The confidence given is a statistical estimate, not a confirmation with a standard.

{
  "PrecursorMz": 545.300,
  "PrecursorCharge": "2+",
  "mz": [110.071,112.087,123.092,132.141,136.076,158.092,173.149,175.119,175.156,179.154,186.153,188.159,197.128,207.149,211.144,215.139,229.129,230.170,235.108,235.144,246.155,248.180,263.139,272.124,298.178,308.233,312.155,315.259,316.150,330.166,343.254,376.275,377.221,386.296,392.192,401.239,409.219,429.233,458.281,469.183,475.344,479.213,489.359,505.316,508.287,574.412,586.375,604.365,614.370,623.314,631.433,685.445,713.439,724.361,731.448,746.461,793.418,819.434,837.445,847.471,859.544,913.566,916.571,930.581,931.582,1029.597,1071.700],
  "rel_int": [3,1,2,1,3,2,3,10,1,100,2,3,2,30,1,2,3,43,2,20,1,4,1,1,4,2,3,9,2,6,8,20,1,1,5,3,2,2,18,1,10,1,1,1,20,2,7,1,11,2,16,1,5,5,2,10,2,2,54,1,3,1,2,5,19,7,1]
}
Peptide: (+42.01)-PIITDVYAR - high
Formula: C50H80N12O15
Monoisotopic mass: 1088.5866 Da
Cleavages seen: 7 of 8
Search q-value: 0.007
Observed mass: 1088.585 Da
Interpreted peaks:
  112.087 immonium R-NH3
  136.076 immonium Y
  158.092 y1-NH3
  175.119 y1
  229.129 y2-NH3
  235.144 b2-H2O
  246.155 y2
  312.155 ITD-H2O internal
  316.150 TDV internal
  330.166 ITD internal
  392.192 y3-NH3
  409.219 y3
  429.233 ITDV internal
  479.213 TDVY internal
  508.287 y4
  623.314 y5
  724.361 y6
  819.434 y7-H2O
  837.445 y7

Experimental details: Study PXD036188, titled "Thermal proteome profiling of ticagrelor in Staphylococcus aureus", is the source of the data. The sample was obtained from Staphylococcus aureus. Experimental condition: tmt mix: ticagrelor doses and temperatures (2D thermal proteome profiling). Enzyme used for proteolysis: trypsin. Instrument of acquisition: Q Exactive.